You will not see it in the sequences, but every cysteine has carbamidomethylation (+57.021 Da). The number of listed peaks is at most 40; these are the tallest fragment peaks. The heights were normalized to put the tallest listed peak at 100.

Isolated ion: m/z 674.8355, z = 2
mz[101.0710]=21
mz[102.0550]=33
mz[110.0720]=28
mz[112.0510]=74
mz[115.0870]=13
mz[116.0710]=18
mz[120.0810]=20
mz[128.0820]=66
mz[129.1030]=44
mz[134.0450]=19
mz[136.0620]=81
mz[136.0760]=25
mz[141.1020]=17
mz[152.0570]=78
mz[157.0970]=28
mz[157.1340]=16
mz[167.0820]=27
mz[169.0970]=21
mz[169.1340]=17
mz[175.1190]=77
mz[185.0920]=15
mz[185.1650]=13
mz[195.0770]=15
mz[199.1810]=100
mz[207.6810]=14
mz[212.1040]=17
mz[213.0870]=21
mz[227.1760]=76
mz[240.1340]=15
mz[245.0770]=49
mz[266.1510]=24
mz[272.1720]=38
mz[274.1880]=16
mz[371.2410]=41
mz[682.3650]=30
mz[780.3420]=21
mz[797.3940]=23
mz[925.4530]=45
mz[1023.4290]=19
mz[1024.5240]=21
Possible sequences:
* LLVGADGANS[Phospho]PVR [99%]
Mass error: +1.2 ppm; Protein's organism: Neurospora crassa
Matched peaks: a2 = 199.1810, y1 = 175.1190, b2 = 227.1760, y10-H3PO4 = 925.4530, y3 = 371.2410, y7-H3PO4 = 682.3650, y8-H3PO4 = 797.3940, y11-H3PO4 = 1024.5240, y7 = 780.3420, y10 = 1023.4290, y2 = 274.1880

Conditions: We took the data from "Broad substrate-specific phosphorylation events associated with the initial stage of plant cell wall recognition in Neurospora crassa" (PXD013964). Sample origin: Neurospora crassa. Conditions of this sample: strain: FGSC 2489; genotype: wild type; medium: Vogel's salts, pre-grown on 2% sucrose; treatment: D-galacturonic acid + L-rhamnose; dose: 1 mM each; time: 2 minute; extract: IMAC phosphopeptide enrichment. The proteins had been digested by trypsin. Instrument: Q Exactive.